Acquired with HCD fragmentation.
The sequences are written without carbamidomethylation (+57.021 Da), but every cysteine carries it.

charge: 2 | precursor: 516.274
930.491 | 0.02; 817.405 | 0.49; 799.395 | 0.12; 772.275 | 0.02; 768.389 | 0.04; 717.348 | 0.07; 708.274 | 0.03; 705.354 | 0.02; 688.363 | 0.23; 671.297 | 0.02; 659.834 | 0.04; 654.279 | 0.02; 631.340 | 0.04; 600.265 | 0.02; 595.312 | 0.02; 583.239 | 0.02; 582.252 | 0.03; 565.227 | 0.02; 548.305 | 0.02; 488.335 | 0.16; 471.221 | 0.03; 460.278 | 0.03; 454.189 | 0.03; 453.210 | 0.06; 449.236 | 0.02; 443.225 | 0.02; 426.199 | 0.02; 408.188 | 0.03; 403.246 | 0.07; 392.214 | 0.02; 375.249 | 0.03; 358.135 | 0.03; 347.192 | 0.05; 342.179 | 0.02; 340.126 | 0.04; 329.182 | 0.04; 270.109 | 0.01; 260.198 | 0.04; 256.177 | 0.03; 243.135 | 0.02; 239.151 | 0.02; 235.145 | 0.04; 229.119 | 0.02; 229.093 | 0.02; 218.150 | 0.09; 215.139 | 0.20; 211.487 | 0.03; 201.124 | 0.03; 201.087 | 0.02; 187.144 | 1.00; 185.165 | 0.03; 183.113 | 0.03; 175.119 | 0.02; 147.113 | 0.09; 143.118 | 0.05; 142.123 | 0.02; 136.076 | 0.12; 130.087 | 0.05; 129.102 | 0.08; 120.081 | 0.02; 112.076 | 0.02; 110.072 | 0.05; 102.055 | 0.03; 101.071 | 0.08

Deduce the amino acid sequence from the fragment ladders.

For precursor m/z 516.274 and charge 2+: neutral mass 1030.533 Da.

y ions read from the C-terminal end; the starting point is water plus a proton (19.018):
y1 147.113: +128.095 = K
y2 218.150: +71.037 = A
y3 347.192: +129.042 = E
y4 460.278: +113.086 = L/I
y6 631.340: +171.062 = perhaps G + N (order unknown)
y7 688.363: +57.023 = G
y8 817.405: +129.042 = E
y9 930.491: +113.086 = L/I
What remains between the final y ion and the whole peptide (MH+)? 101.05 = T

Reading, N- to C-terminus: TLEG<gap 171.062>LEAK (unresolved stretches are given as masses). L is written for L/I.

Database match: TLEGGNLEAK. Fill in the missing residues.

171.062: GN, 171.064 by calculation
Its calculated mass is 1030.529 Da, and the precursor gives 1030.533.

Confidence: firm
Labelled peaks: 147.113 -> y1, 218.150 -> y2, 347.192 -> y3, 460.278 -> y4, 631.340 -> y6, 688.363 -> y7, 817.405 -> y8, 930.491 -> y9, 215.139 -> b2, 129.102 -> y1-H2O, 130.087 -> y1-NH3, 201.124 -> y2-NH3, 329.182 -> y3-H2O, 799.395 -> y8-H2O, 187.144 -> a2, 201.087 -> EA internal, 229.093 -> GGN internal, 243.135 -> LE internal, 342.179 -> GGNL internal, 358.135 -> EGGN internal, 102.055 -> imm. E